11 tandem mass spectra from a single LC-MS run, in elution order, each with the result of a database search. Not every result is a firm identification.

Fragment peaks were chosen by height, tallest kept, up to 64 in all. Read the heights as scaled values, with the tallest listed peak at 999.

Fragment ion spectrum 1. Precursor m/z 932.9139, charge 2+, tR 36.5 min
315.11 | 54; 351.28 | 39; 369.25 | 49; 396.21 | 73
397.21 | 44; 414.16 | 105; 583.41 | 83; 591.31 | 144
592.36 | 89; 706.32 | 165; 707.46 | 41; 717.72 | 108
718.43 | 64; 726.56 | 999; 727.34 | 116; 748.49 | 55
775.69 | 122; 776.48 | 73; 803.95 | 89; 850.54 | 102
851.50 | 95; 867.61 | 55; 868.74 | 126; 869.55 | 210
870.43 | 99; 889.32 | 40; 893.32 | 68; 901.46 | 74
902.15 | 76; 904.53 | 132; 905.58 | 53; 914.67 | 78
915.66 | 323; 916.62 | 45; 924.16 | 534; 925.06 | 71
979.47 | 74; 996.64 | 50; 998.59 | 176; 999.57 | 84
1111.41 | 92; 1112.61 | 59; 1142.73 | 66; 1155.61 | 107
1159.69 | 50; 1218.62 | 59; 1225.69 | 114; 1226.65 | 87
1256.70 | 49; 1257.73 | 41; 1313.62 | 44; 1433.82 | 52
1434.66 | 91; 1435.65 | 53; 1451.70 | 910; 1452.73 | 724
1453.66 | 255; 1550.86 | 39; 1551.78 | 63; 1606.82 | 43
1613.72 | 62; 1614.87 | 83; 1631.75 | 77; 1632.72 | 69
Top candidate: QGEVPENLEYN[Deamidated]GNADSK
Probability: 95%
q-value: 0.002
Explained peaks:
- y13++, 726.56
- y13+, 1451.70
- y13+ 13C, 1452.73
- p-H2O++, 924.16
- y8+, 869.55
- y9+, 998.59
- y7+, 706.32
- y6+, 591.31
- y11+, 1225.69
- b4+, 414.16
- b8-NH3+, 850.54
- y8+ 13C, 870.43
- y10+, 1111.41
- y13-NH3+, 1434.66
- y11+ 13C, 1226.65
- y9+ 13C, 999.57
- b15-NH3+, 1614.87
- b15+, 1631.75
- b9-NH3+, 979.47
- b4-H2O+, 396.21
- b15+ 13C, 1632.72
- b10-NH3+, 1142.73
- b15-H2O+, 1613.72
- y10+ 13C, 1112.61
- b8+, 867.61
- b3+, 315.11
- y13-NH3+ 13C, 1435.65
- y13-H2O+, 1433.82
- b9+, 996.64
- b10+, 1159.69
- b11-H2O+, 1256.70
- b12-H2O+, 1313.62
- y7+ 13C, 707.46
- b11-H2O+ 13C, 1257.73
- y14+, 1550.86

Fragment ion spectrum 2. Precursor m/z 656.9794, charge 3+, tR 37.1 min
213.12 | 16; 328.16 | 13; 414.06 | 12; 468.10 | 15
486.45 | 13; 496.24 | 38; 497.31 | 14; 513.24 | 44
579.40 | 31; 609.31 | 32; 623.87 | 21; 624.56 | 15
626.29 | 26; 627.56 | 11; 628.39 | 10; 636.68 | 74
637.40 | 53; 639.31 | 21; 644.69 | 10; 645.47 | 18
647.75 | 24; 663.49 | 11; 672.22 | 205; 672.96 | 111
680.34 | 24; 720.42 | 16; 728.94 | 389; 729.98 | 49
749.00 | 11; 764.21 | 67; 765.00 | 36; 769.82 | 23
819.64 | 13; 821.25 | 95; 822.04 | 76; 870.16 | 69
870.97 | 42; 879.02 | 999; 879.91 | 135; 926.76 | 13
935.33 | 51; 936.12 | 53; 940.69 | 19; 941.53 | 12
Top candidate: VLDNAIAN[Deamidated]GEYKGMESEK
Probability: 90%
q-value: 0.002
Explained peaks:
- y16++, 879.02
- y13++, 728.94
- y12++, 672.22
- y15++, 821.25
- y14++, 764.21
- y17++, 935.33
- b5+, 513.24
- b5-NH3+, 496.24
- b6-NH3+, 609.31
- y10++, 579.40
- b6+, 626.29
- b5-NH3+ 13C, 497.31

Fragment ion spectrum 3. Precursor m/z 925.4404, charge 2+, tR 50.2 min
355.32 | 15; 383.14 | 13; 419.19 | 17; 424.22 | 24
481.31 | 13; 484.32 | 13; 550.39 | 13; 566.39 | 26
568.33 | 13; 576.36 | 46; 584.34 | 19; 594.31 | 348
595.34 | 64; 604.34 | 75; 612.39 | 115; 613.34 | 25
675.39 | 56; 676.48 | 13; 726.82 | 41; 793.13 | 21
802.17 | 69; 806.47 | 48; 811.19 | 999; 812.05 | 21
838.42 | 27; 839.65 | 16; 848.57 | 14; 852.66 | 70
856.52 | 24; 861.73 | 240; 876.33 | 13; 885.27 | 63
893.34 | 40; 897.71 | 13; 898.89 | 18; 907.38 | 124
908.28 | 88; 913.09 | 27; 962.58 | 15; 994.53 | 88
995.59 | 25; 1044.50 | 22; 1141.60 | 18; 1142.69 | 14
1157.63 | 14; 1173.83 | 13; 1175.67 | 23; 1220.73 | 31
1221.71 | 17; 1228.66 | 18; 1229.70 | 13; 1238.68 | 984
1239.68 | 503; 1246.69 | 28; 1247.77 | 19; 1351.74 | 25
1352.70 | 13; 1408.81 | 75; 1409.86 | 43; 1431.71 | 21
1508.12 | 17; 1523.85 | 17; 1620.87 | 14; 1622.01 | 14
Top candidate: GATPN[Deamidated]GLPFSTMAGQTGGGK
Probability: 95%
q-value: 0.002
Explained peaks:
- y17++, 811.19
- y13+, 1238.68
- y13+ 13C, 1239.68
- b7-H2O+, 594.31
- y18++, 861.73
- y10+, 907.38
- b7+, 612.39
- y10+ 13C, 908.28
- y11+, 994.53
- y15+, 1408.81
- y7+, 604.34
- y8+, 675.39
- y9+, 806.47
- y15+ 13C, 1409.86
- y13-H2O+, 1220.73
- b13+, 1246.69
- b9-H2O+, 838.42
- y14+, 1351.74
- b7+ 13C, 613.34
- y11+ 13C, 995.59
- b9+, 856.52
- b5-H2O+, 424.22
- b12+, 1175.67
- b11+, 1044.50
- b15+, 1431.71
- b13+ 13C, 1247.77
- b13-H2O+, 1228.66
- b12-H2O+, 1157.63
- y14+ 13C, 1352.70
- b6-H2O+, 481.31
- y8+ 13C, 676.48

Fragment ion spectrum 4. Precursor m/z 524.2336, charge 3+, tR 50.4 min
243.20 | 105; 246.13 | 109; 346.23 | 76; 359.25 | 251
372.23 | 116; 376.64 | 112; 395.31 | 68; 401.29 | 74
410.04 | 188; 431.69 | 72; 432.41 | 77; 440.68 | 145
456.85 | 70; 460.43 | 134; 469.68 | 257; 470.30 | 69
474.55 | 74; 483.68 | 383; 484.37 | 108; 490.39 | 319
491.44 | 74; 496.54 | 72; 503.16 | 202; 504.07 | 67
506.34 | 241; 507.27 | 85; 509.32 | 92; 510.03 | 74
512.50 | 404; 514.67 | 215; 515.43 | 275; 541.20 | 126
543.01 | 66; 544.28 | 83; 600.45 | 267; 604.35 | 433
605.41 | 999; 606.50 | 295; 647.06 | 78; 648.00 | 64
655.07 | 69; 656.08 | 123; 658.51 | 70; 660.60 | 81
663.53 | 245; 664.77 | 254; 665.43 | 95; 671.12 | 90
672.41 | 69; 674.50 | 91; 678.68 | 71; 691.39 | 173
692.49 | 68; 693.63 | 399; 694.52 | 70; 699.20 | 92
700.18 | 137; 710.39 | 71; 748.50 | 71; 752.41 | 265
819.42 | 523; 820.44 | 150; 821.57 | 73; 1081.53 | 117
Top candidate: LEEN[Deamidated]GM[Oxidation]QFDMLAR
Probability: 98%
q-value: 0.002
Explained peaks:
- y5+, 605.41
- b7+, 819.42
- b8++, 483.68
- y4+, 490.39
- y5+ 13C, 606.50
- y10++, 600.45
- y6+, 752.41
- y11++, 664.77
- y3+, 359.25
- b11++, 663.53
- y8++, 514.67
- b6+, 691.39
- b7+ 13C, 820.44
- y7++, 440.68
- b9++, 541.20
- b9+, 1081.53
- b3+, 372.23
- y6++, 376.64
- y2+ or y4++, 246.13
- b2+, 243.20
- b12++, 699.20
- b5+, 544.28
- b6++, 346.23
- y4+ 13C, 491.44
- b7-H2O++, 401.29
- b4-NH3+, 470.30
- b6+ 13C, 692.49
- y9++, 543.01

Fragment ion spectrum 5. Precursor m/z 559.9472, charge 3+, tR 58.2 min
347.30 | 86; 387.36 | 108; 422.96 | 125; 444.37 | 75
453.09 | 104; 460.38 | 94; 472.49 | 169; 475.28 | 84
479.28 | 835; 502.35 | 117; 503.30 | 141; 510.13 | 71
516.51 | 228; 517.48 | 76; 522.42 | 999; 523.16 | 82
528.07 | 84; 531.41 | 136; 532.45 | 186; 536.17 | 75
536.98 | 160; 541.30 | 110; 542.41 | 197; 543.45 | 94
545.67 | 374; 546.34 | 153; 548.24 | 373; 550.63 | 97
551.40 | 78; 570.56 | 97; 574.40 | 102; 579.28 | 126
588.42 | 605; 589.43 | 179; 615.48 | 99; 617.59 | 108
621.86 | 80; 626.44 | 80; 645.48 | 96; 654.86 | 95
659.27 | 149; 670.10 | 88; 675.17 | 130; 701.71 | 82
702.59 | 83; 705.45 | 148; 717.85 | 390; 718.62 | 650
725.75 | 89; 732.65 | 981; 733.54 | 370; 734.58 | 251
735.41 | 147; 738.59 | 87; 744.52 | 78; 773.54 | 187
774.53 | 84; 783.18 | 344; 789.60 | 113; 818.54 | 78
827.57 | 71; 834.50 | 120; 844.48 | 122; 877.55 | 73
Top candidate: ELN[Deamidated]YDVVANAGALAEK
Probability: 85%
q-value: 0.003
Explained peaks:
- y14++, 718.62
- y6+, 588.42
- b10++, 545.67
- y8+, 773.54
- y6+ 13C, 589.43
- y10++, 472.49
- b4-H2O+, 503.30
- y5+, 531.41
- y9++, 422.96
- y9+, 844.48
- b7+, 834.50
- y8++, 387.36
- b11++, 574.40
- y4+, 460.38
- y3+, 347.30
- y8+ 13C, 774.53
- b8-H2O++, 444.37
- y9-NH3+, 827.57

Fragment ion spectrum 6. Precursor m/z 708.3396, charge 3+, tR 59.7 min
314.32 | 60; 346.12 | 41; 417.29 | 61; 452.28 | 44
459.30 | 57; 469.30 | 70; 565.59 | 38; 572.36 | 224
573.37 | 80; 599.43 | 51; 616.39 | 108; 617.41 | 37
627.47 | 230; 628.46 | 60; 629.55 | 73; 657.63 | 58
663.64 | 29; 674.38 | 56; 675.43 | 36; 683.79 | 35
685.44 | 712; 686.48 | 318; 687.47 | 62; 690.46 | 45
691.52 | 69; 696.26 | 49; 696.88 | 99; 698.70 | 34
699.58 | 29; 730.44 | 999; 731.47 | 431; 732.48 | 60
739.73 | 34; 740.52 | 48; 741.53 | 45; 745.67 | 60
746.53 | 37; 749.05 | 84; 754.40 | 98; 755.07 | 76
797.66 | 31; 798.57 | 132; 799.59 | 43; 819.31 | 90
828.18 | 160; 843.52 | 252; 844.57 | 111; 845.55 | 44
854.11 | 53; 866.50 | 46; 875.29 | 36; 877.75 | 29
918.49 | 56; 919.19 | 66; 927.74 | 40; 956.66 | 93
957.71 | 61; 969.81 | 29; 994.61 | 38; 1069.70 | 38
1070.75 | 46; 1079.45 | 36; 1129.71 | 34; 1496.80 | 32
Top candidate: GPTNVFSYQSDEGNPLELR
Probability: 99%
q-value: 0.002
Cleavage: one end was not made by the enzyme
Explained peaks:
- b7-H2O+, 685.44
- b7-H2O+ 13C, 686.48
- y5+, 627.47
- y14++, 828.18
- y7+, 798.57
- b6+, 616.39
- y13++, 754.40
- y14-H2O++ or y14-NH3++, 819.31
- b14++, 749.05
- y11++, 629.55
- b5+, 469.30
- y3+, 417.29
- y5+ 13C, 628.46
- y5++, 314.32
- b17++, 918.49
- b16++, 854.11
- b8+, 866.50
- b5-NH3+, 452.28
- y7+ 13C, 799.59
- b9+, 994.61
- y10++, 565.59
- b6+ 13C, 617.41
- y10+, 1129.71
- b14+, 1496.80

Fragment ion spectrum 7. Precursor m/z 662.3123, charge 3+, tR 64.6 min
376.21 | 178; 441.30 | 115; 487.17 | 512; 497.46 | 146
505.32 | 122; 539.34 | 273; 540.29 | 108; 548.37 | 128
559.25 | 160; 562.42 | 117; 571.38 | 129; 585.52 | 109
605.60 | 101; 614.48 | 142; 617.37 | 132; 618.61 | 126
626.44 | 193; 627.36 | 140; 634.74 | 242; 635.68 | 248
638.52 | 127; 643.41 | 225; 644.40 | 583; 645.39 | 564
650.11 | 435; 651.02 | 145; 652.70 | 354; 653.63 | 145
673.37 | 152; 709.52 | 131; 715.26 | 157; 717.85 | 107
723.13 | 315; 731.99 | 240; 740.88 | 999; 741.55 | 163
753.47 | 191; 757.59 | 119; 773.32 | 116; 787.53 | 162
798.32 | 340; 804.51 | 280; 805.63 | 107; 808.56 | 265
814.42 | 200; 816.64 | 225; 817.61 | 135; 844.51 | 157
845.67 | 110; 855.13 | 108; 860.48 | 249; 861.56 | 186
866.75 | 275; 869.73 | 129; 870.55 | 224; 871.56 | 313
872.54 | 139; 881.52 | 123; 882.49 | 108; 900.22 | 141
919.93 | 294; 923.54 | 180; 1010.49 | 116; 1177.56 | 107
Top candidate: EFLDPIEM[Oxidation]ADYN[Deamidated]GNLVK
Probability: 85%
Other contenders: EFLDPIEM[Oxidation]ADYNGN[Deamidated]LVK 15%
Localization is not certain.
Explained peaks under the best match:
- y13++, 740.88
- b8-H2O++ or b4-H2O+, 487.17
- y14++, 798.32
- y7+, 808.56
- y11++, 635.68
- b15++, 870.55
- y8+, 923.54
- b6+, 715.26
- b7+, 844.51
- y10++, 571.38
- b4+, 505.32
- b7+ 13C, 845.67
- y15++, 855.13
- b10+, 1177.56

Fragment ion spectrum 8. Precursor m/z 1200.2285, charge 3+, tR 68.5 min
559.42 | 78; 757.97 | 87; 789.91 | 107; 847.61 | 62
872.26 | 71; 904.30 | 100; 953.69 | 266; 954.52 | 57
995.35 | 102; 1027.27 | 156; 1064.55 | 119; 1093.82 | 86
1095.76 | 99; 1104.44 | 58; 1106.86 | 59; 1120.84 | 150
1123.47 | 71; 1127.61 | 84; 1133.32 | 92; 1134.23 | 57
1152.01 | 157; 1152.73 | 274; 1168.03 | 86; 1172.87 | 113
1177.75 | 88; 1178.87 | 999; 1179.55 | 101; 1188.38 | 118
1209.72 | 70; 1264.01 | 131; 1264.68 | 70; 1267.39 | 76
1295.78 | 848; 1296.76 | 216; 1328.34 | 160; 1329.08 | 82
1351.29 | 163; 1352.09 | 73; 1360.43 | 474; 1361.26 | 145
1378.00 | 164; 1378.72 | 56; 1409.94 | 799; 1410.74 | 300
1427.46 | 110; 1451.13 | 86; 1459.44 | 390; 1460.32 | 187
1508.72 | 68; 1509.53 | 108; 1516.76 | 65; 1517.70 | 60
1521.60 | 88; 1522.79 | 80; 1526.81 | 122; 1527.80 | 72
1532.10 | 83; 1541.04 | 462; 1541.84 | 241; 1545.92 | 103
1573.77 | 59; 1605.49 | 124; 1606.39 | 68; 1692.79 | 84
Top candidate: LSSTEYVVEGDDLHFVNNPAM[Oxidation]QQFWDDIRR as its M+1 isotope
Probability: 90%
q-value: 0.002
Explained peaks:
- b12+ or y21++, 1295.78
- y23++, 1409.94
- y22++, 1360.43
- y25++, 1541.04
- y24++, 1459.44
- y15++ or b17++, 953.69
- y22-H2O++, 1351.29
- y16++, 1027.27
- y9+, 1264.01
- y26++, 1605.49
- b14+, 1545.92
- y14++, 904.30
- y17++, 1095.76
- b21++, 1168.03
- b15+ or y13+, 1692.79
- y25-H2O++, 1532.10
- y4+, 559.42
- y20++, 1267.39
- y19++, 1209.72
- y27+++, 1104.44

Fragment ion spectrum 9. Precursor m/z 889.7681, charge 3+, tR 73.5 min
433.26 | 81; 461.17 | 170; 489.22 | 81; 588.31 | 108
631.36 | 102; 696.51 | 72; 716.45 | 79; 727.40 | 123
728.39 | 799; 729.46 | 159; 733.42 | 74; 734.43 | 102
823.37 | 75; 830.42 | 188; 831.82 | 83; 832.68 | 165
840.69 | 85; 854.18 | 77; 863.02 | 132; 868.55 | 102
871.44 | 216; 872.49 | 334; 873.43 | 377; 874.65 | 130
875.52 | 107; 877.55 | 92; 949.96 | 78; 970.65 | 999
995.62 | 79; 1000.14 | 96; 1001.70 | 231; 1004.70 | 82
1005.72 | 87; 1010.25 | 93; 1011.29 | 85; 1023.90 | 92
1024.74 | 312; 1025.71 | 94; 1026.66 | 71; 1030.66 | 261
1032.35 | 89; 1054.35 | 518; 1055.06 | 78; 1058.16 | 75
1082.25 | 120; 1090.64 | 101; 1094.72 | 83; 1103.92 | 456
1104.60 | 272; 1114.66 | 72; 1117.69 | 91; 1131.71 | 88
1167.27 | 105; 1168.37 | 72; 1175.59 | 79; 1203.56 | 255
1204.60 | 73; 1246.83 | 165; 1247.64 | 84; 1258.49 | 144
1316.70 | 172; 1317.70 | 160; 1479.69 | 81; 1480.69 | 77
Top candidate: LSFIPSDSGQLIM[Oxidation]EELYPN[Deamidated]NQVR
Probability: 35%
Other contenders: LSFIPSDSGQLIM[Oxidation]EELYPNN[Deamidated]QVR 35%; LSFIPSDSGQLIM[Oxidation]EELYPNNQ[Deamidated]VR 10%
Localization is not certain.
Explained peaks under the best match:
- b17++, 970.65
- y6+, 728.39
- y19++, 1103.92
- y7-H2O+ or y14-H2O++, 873.43
- b4+, 461.17
- b15++, 832.68
- y6+ 13C, 729.46
- b12+, 1258.49
- y5+, 631.36
- b10+, 1032.35
- b15-H2O++, 823.37

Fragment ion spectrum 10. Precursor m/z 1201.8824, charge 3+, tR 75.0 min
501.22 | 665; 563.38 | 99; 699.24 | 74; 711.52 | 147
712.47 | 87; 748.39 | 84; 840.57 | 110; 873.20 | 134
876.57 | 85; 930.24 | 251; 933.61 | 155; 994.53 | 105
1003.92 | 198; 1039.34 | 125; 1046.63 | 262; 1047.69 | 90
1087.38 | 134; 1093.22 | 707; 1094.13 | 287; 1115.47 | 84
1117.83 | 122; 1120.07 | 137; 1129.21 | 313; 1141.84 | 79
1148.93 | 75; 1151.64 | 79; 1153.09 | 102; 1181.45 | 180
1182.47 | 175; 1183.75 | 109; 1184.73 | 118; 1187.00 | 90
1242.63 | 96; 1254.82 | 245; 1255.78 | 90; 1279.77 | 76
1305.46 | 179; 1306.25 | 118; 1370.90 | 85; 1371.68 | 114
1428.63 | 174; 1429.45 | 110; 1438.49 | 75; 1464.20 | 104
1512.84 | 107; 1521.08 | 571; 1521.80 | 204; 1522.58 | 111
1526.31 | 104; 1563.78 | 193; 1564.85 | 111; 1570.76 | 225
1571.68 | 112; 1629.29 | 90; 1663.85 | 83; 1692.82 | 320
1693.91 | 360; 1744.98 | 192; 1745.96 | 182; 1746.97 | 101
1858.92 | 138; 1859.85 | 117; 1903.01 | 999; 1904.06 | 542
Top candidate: YYHVNADMTFGNLAFN[Deamidated]PDDYHAAVDEVIAAMK
Probability: 35%
Other contenders: YYHVNADMTFGN[Deamidated]LAFNPDDYHAAVDEVIAAMK 10%
Localization is not certain.
Explained peaks under the best match:
- y30+++, 1093.22
- y28++, 1521.08
- y10+, 1046.63
- y12+, 1254.82
- y29++, 1570.76
- y18++, 1003.92
- y16+ or b15+, 1744.98
- y26++, 1428.63
- y20-H2O++ or y30-H2O+++, 1087.38
- y16++ or b15++, 873.20
- y11+, 1117.83
- b8+, 994.53
- y27++, 1464.20
- y21++, 1153.09
- b4+, 563.38
- b10+, 1242.63
- y12+ 13C, 1255.78
- y10+ 13C, 1047.69
- y8+, 876.57
- b6+, 748.39
- b30++, 1663.85
- y31-H2O+++, 1141.84
- b22++, 1279.77

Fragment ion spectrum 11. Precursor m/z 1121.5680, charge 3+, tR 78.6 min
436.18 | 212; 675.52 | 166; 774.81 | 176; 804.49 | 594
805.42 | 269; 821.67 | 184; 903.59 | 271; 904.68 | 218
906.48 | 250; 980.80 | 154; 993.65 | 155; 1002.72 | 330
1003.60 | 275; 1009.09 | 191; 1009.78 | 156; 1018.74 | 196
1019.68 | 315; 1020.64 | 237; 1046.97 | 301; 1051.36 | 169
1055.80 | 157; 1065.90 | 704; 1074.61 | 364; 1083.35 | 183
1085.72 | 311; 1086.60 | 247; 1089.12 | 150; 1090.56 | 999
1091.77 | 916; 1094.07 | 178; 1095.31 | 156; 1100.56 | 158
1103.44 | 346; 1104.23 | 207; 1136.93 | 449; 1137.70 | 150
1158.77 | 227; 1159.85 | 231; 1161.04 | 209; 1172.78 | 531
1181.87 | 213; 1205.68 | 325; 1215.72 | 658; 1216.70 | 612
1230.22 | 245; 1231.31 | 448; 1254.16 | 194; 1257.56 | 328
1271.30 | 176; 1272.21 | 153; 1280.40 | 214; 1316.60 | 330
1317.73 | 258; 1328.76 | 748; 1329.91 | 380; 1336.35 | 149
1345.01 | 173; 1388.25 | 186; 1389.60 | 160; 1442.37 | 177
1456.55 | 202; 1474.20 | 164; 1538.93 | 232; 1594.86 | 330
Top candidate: RDEAFLSSLAPNYGGN[Deamidated]LDIIGGVVVESGDGALR
Probability: 45%
Other contenders: RDEAFLSSLAPN[Deamidated]YGGNLDIIGGVVVESGDGALR 35%
Localization is not certain.
Explained peaks under the best match:
- b10+, 1090.56
- y14+, 1328.76
- y13+, 1215.72
- y13+ 13C, 1216.70
- y8+, 804.49
- y24++, 1172.78
- y23++, 1136.93
- y14+ 13C, 1329.91
- b20++, 1074.61
- b21++, 1103.44
- y10+, 1002.72
- b32++, 1594.86
- y27++, 1316.60
- b9+, 1019.68
- y9+, 903.59
- y8+ 13C, 805.42
- b8+, 906.48
- b9+ 13C, 1020.64
- y12+, 1158.77
- b25++, 1280.40
- b19-H2O++, 1009.09
- b27++, 1388.25
- b25-H2O++, 1271.30
- b26++, 1345.01
- y7+, 675.52
- b29++, 1474.20

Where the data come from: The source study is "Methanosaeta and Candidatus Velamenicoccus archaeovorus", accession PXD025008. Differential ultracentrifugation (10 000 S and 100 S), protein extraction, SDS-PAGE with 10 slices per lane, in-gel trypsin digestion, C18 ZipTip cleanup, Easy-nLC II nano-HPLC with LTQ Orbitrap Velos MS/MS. Sample conditions: run type: fraction series; organism: Methanosaeta and Candidatus Velamenicoccus archaeovorus (enrichment culture); material: cells; medium: methanogenic medium with limonene as carbon source; fraction: gel slice 10. Proteins were subjected to digestion with trypsin. Instrument = LTQ Orbitrap Velos; fragmentation = CID. Fragment masses are of low resolution, good to about 0.5 m/z.